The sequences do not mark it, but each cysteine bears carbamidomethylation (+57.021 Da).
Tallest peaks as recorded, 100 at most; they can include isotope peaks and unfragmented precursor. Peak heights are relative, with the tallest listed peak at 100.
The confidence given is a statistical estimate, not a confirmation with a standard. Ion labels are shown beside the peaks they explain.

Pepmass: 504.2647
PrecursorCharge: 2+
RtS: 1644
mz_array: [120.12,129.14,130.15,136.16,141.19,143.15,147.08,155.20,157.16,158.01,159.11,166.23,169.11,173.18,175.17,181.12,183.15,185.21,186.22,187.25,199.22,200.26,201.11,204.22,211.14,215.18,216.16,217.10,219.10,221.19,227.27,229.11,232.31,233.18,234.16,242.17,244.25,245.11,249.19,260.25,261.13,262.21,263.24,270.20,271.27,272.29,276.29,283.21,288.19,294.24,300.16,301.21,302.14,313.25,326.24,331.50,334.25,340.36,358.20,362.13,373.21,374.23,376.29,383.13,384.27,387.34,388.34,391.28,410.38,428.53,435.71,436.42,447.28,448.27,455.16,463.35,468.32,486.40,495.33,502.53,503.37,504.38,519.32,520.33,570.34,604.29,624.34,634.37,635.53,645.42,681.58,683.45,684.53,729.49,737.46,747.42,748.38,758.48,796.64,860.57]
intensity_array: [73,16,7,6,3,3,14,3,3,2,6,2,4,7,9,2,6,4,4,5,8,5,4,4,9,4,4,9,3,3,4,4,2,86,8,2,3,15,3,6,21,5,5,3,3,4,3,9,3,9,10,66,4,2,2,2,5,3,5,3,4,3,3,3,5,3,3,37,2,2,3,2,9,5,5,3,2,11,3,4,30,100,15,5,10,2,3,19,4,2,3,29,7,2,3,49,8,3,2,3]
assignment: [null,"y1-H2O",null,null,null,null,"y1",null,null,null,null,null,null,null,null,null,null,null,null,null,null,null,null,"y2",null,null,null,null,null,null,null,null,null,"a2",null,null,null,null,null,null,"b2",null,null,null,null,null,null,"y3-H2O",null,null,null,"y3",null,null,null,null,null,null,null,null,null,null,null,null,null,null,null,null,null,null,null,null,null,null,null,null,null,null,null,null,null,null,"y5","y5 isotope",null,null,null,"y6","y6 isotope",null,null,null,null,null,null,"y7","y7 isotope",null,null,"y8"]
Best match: FILDAM(ox)PGK 99%
Mods: oxidation on M6; Elemental formula: C46H74N10O13S; Theoretical neutral mass: 1006.5158 Da; Matched intensity: 34%; Backbone bonds with an ion: 7 of 8; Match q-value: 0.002; From protein: Flagellar biosynthesis protein FlhA (flhA, P57335); Residues whose order the peaks leave open: A5-M6

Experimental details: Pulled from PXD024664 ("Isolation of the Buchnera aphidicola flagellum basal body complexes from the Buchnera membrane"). Sample origin: Buchnera aphidicola str. APS (Acyrthosiphon pisum). Recorded for this sample: strain: APS (symbiont of Acyrthosiphon pisum); material: Buchnera cells isolated from pea aphids; host: Acyrthosiphon pisum line LSR1, 4th instar. The protein sample was treated with trypsin for digestion. Measured on Orbitrap Fusion. Fragment masses are of low resolution, good to about 0.5 m/z.